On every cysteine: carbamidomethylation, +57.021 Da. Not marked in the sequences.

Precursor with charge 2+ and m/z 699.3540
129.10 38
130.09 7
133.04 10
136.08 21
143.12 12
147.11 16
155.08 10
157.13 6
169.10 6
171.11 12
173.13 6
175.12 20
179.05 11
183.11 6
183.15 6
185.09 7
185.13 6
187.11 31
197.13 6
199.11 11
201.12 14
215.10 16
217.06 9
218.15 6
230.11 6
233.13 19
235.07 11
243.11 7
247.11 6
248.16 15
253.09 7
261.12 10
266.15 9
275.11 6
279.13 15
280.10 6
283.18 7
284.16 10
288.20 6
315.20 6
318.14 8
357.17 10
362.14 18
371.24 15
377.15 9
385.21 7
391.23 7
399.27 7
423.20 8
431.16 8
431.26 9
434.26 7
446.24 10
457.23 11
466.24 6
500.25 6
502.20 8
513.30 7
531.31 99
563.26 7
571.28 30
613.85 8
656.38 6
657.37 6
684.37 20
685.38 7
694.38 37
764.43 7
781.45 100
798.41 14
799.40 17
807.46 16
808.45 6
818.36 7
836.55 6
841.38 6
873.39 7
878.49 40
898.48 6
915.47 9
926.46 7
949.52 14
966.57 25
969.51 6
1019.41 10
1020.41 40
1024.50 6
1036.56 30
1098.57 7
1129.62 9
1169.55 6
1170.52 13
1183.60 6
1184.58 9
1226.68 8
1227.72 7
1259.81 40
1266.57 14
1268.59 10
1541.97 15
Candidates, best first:
  DVM[Oxidation]SAALYPSVTK	99%
Modified residues: oxidation on M3 | Elemental formula: C61H100N14O21S | Precursor mass error: +1.9 ppm | Share of listed intensity explained: 35% | Bonds covered: 10 of 12 | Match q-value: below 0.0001
Fragment matches: 531.31 [y5], 878.49 [y8], 129.10 [y1-H2O], 694.38 [y6], 187.11 [a2], 1036.56 [y10], 136.08 [Y immonium], 362.14 [b3], 215.10 [b2], 147.11 [y1], 807.46 [y7], 248.16 [y2], 949.52 [y9], 284.16 [int. PSV], 377.15 [int. M[Oxidation]SAA], 266.15 [int. PSV-H2O], 502.20 [b5-H2O], 431.16 [b4-H2O], 513.30 [y5-H2O], 385.21 [int. PSVT], 434.26 [y4], 130.09 [y1-NH3], 230.11 [int. SAA], 1183.60 [y11]
Probably mixed in: DRVEAINQAEGIVHDTEAK [z=3] - 218.15 [y2], 500.25 [b4], 563.26 [y5], 571.28 [b5], 684.37 [b6], 798.41 [b7], 799.40 [y7], 926.46 [b8]

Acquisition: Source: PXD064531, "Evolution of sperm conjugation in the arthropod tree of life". Cleavage enzyme: trypsin. Spectrometer: Orbitrap Fusion Lumos.